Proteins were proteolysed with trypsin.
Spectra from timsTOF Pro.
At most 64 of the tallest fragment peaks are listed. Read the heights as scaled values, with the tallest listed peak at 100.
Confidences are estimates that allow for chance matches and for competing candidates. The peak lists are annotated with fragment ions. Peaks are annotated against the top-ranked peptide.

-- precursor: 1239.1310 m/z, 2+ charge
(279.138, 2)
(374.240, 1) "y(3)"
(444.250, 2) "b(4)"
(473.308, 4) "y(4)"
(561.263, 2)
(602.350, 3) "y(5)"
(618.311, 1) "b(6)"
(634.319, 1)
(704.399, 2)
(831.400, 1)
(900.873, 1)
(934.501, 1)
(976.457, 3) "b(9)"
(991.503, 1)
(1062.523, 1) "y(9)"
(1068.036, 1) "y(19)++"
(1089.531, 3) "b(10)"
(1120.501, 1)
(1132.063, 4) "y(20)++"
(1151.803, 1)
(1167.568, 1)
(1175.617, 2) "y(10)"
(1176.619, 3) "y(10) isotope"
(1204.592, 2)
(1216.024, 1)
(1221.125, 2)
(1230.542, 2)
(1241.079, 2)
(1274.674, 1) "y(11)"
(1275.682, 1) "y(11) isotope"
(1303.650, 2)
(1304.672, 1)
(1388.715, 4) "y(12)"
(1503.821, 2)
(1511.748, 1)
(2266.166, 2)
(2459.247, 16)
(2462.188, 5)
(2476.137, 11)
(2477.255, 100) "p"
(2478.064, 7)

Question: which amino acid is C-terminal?
K (lysine).

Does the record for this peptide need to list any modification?
None.

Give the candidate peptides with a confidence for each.
LTQTSSTEQLNVLETETEVLNK, very strong

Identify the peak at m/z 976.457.
Ion: b(9). m/z: 976.457. Corresponds to the first 9 residues (LTQTSSTEQ), charge 1+.

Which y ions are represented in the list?
y3, y4, y5, y9, y10, y11, y12, y19 and y20.

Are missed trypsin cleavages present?
No missed cleavages.

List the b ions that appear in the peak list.
b4, b6, b9 and b10.